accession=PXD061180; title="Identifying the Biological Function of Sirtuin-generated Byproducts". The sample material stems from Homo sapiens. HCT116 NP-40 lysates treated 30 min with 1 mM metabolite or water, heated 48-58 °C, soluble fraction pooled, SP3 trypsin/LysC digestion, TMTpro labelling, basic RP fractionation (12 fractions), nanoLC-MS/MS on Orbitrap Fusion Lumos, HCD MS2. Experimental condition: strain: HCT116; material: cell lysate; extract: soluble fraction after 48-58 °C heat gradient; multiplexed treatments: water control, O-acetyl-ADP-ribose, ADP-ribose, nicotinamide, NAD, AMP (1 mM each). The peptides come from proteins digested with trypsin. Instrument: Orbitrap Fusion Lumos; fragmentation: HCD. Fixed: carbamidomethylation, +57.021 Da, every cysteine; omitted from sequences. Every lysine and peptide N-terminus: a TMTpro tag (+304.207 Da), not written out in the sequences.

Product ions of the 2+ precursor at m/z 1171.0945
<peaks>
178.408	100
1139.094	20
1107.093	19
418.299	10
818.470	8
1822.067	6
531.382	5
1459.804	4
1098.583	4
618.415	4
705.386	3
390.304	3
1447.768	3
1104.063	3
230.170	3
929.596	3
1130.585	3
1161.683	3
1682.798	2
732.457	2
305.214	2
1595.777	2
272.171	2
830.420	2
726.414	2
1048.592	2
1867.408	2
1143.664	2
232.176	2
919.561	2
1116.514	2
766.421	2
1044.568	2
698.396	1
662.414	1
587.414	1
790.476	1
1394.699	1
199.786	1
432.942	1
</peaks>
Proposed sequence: LLSNSQTLGNDM[Oxidation]LM[Oxidation]NTPR, probable
Mods: oxidation on M12 and oxidation on M14
Theoretical neutral mass: 2340.1738 Da
Precursor error: +0.3 ppm
Explained intensity: 26%
Cleavages seen: 8 of 17
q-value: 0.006
From protein: TIMELESS-interacting protein (TIPIN, Q9BVW5)
Location: 218-235
Order not fixed by the main ion series: S5-T7, G9-D11, M12-T16, P17-R18
Peak assignments:
* 272.171 = y2
* 305.214 = cleaved tag
* 390.304 = a1
* 418.299 = b1
* 531.382 = b2
* 618.415 = b3
* 732.457 = b4
* 830.420 = y7-CH4SO
* 1048.592 = b7
* 1116.514 = y10-CH4SO
* 1139.094 = prec-CH4SO^2
* 1143.664 = b8-H2O
* 1161.683 = b8
* 1447.768 = b11